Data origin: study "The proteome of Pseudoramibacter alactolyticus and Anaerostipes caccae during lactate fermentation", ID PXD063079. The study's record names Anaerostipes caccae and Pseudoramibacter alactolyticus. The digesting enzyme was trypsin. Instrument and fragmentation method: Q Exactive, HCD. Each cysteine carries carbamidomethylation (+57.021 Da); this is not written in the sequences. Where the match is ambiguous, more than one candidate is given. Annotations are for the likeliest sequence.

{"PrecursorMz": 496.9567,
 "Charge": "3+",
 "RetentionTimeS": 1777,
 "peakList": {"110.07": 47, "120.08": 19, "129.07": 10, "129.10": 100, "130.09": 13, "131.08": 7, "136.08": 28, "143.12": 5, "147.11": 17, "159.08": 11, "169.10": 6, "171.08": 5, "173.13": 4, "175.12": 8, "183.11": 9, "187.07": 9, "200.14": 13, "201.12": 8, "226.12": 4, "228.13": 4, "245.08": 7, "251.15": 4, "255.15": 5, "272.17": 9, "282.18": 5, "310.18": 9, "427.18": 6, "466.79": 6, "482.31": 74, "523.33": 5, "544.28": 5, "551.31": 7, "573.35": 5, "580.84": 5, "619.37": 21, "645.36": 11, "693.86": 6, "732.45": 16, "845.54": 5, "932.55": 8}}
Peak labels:
- y1 +R, 175.12
- y2 +P, 272.17
- y4 +PL, 482.31
- y5 +H, 619.37
- y6 +L, 732.45
- y7 +I, 845.54
- y8 +S, 932.55
- y8^2, 466.79
- y9^2 +L, 523.33
- y10^2 +D, 580.84
- y11^2 +E, 645.36
- b2 +AK, 200.14
- y2-17, 255.15
- b2-17, 183.11
- b4-17, 427.18
- int(LS-28), 173.13
- int(LS), 201.12
- int(ED), 245.08
- int(LH), 251.15
- Imm-H, 110.07
ID: AKEDLSILHPLPR, firm
Modified residues: none
Elemental formula: C67H113N19O19
Precursor mass error: +1.5 ppm
Cleavages seen: 10 of 12
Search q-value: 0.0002
Species: Anaerostipes caccae
Precursor neutral mass: 1487.848 Da
Stretches of unproven order: A1-K2, P10-L11